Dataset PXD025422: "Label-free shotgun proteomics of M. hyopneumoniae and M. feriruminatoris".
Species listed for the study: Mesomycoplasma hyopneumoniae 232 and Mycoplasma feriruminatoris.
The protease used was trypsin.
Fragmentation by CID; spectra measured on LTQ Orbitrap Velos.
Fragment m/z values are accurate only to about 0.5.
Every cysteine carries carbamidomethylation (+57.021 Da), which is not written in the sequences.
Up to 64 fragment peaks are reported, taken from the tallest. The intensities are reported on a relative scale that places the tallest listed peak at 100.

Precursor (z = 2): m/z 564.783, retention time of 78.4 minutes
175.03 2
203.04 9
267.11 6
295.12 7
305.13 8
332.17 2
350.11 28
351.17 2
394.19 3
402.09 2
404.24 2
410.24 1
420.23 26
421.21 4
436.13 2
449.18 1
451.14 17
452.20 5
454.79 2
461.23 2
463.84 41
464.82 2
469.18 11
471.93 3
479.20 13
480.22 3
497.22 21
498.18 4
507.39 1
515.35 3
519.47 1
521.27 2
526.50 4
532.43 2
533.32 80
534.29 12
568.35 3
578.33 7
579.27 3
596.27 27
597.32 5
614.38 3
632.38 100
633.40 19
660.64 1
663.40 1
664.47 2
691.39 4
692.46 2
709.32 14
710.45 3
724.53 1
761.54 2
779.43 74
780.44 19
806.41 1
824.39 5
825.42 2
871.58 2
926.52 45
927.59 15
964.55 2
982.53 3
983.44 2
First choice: SDFFVLDGTK, probability 0.99
Modified residues: none
Molecular formula: C52H77N11O17
Intensity explained: 89%
Bond coverage: 7 of 9
Taxon: Mesomycoplasma hyopneumoniae
Observed mass: 1127.551 Da
Order taken from the database: S1-D2, G8-T9
Explained peaks:
mz,ion
305.13,y3
420.23,y4
533.32,y5
267.11,y5(2+)
632.38,y6
779.43,y7
926.52,y8
463.84,y8(2+)
203.04,b2
350.11,b3
497.22,b4
596.27,b5
709.32,b6
824.39,b7
982.53,b9
515.35,y5-18
614.38,y6-18
761.54,y7-18
454.79,y8-18(2+)
332.17,b3-18
479.20,b4-18
578.33,b5-18
691.39,b6-18
806.41,b7-18
469.18,a4
568.35,a5
351.17,b3+i
421.21,y4+i
498.18,b4+i
534.29,y5+i
597.32,b5+i
633.40,y6+i
692.46,b6-18+i
710.45,b6+i
780.44,y7+i
825.42,b7+i
927.59,y8+i
983.44,b9+i